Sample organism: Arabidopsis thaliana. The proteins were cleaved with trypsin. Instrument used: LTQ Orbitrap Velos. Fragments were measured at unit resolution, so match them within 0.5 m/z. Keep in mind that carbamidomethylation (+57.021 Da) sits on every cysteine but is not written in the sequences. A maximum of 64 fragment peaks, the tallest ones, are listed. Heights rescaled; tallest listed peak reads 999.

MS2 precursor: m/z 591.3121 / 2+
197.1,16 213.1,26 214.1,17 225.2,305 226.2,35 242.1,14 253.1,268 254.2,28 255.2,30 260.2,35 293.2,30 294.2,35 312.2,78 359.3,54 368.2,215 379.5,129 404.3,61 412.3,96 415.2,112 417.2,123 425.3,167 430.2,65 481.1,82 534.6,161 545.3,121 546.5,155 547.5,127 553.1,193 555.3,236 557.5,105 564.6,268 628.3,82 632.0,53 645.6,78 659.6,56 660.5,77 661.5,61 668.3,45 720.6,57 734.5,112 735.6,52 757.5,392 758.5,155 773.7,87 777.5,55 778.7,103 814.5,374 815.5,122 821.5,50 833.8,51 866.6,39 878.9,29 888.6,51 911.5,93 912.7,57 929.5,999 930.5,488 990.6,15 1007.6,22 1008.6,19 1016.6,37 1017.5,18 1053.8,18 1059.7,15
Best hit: [+26.0157]-ILDGPPGTTER, 0.75
Neutral mass: 1180.610 Da
Labelled peaks: y(9)+ (929.5) | y(9)+ isotope (930.5) | y(7)+ (757.5) | y(8)+ (814.5) | a(2)+ (225.2) | b(2)+ (253.1) | b(3)+ (368.2) | b(4)+ (425.3) | y(7)+ isotope (758.5) | y(7)++ (379.5) | y(8)+ isotope (815.5) | y(5)-H2O+ (545.3) | y(9)-H2O+ (911.5) | y(6)+ (660.5) | y(9)-H2O+ isotope (912.7) | b(8)+ (777.5) | b(10)+ (1007.6)